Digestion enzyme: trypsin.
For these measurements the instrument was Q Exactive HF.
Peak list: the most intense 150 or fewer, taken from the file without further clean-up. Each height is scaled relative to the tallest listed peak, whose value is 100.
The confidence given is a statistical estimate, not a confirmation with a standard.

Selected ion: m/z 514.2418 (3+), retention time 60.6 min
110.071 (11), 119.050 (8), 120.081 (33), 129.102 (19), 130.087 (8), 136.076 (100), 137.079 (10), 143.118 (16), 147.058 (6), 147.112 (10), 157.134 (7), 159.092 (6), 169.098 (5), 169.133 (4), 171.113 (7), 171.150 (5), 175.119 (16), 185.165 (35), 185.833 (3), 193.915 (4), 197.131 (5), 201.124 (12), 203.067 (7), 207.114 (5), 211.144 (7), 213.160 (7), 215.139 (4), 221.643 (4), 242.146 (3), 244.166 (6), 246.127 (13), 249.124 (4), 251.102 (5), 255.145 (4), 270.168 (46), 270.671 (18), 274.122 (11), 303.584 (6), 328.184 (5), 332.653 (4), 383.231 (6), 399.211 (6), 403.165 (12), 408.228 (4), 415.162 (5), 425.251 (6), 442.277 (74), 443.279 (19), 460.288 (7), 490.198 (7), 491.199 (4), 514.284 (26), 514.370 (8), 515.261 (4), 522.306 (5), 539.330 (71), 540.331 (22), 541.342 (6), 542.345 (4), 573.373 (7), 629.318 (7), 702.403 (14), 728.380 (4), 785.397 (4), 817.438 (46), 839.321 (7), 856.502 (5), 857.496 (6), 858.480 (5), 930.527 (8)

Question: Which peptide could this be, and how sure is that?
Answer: C[Propionamide]VESFSDYPPLGR
How sure: 99%

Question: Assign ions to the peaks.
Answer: immonium F = 120.08; immonium Y = 136.08; immonium Y M+1 = 137.08; internal LG-CO = 143.12; a1 = 147.06; internal LG = 171.11; y1 = 175.12; internal SD = 203.07; internal PL = 211.14; y4²⁺ = 221.64; a2 = 246.13; y5²⁺ = 270.17; y5²⁺ M+1 = 270.67; b2 = 274.12; b3 = 403.17; y4-NH3 = 425.25; y4 = 442.28; y4 M+1 = 443.28; b4 = 490.20; b4 M+1 = 491.20; y5-NH3 = 522.31; y5 = 539.33; y5 M+1 = 540.33; b7 = 839.32